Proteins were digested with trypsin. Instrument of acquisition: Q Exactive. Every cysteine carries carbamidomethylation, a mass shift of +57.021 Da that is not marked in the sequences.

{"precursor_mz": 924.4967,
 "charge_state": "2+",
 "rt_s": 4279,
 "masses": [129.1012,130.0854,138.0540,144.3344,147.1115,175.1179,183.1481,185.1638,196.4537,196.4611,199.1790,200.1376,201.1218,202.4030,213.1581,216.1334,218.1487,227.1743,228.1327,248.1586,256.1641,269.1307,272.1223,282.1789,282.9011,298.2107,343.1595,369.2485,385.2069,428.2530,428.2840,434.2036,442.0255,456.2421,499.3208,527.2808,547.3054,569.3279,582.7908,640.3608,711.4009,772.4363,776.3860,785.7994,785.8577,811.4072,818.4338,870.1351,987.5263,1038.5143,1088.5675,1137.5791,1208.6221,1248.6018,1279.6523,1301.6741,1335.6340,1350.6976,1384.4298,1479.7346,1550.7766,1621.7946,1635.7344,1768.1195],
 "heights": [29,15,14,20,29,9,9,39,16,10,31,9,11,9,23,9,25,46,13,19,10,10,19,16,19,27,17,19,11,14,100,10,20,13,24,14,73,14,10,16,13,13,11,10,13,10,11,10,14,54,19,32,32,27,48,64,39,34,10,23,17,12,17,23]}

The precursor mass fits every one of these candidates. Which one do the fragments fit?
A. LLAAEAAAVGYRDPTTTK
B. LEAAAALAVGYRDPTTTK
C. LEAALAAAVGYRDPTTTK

Candidate A: LLAAEAAAVGYRDPTTTK. Compare the matched b and y ions: 20 for A, 13 for B and 14 for C.

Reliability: 99%
Assignments: [(147.1115, "y1 +K"), (248.1586, "y2 +T"), (547.3054, "y5 +PTT"), (818.4338, "y7 +RD"), (1038.5143, "y9 +GY"), (1137.5791, "y10 +V"), (1208.6221, "y11 +A"), (1279.6523, "y12 +A"), (1350.6976, "y13 +A"), (1479.7346, "y14 +E"), (1550.7766, "y15 +A"), (1621.7946, "y16 +A"), (811.4072, "y16++"), (227.1743, "b2 +LL"), (298.2107, "b3 +A"), (369.2485, "b4 +A"), (569.3279, "b6 +EA"), (640.3608, "b7 +A"), (711.4009, "b8 +A"), (1301.6741, "b13"), (129.1012, "y1-H2O"), (130.0854, "y1-NH3"), (199.1790, "a2"), (228.1327, "AVG internal"), (256.1641, "LAA internal"), (272.1223, "AAE internal"), (343.1595, "AAEA internal"), (385.2069, "LAAE internal")]